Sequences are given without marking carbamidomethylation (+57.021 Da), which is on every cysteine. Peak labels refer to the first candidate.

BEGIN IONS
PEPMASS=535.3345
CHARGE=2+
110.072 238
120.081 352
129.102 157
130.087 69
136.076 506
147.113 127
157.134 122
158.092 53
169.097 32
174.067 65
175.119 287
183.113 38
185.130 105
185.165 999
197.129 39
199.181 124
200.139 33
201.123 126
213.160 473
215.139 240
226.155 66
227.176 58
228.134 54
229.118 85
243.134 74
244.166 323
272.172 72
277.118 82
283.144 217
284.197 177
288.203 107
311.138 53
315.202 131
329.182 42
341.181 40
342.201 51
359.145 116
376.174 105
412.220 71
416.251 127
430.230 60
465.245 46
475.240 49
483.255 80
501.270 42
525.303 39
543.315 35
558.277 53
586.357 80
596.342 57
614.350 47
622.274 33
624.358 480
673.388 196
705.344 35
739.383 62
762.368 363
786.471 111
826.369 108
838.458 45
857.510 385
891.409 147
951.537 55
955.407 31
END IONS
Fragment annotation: 129.102 = y1-H2O; 130.087 = y1-NH3; 147.113 = y1; 185.165 = a2; 213.160 = b2; 226.155 = y2-H2O; 244.166 = y2; 284.197 = b3; 315.202 = y3; 329.182 = internal ALSG; 416.251 = y4; 586.357 = y6; 673.388 = y7; 786.471 = y8; 857.510 = y9
Putative IDs:
- VIALSGITAPK | 99%
Modifications: none
Molecular formula: C49H88N12O14
Bonds covered: 8 of 10
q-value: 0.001
Neutral mass: 1068.654 Da

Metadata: Organisms in this study: Spodoptera frugiperda and Trichoplusia ni. Sample conditions: strain: Sf21; material: cells; extract: tryptic peptides, high pH reversed-phase prefractionated; method: MaxQuant Andromeda peak list, HCD FTMS. Proteolytic enzyme: trypsin. Fragments with a clear isotope pattern were recalculated as singly charged ions.